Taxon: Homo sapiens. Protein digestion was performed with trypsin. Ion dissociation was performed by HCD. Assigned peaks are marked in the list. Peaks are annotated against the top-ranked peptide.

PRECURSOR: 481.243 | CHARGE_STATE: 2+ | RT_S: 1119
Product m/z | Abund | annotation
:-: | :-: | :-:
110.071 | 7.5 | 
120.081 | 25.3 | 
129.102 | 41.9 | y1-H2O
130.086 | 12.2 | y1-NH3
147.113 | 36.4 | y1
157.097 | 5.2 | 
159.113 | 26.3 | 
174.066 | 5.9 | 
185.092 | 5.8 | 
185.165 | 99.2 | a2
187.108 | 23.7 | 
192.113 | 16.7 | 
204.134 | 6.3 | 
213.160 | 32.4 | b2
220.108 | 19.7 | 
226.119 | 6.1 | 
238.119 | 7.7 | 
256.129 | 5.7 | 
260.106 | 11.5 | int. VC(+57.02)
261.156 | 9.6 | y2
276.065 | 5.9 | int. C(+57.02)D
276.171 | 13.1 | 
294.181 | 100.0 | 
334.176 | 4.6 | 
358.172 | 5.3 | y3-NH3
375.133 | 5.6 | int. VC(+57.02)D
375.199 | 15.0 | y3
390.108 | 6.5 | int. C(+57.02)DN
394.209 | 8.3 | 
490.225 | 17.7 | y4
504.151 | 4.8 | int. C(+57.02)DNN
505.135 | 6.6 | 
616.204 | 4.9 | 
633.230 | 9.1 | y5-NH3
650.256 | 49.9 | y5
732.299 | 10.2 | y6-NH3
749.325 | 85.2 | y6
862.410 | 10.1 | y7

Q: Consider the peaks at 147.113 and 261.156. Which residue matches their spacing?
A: Here the gap is 114.043, a match for asparagine (N) with its residue mass of 114.043.

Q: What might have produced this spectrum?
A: VIVC(+57.02)DNNK, probability 0.99

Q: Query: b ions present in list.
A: b2.

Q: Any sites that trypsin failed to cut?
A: Zero.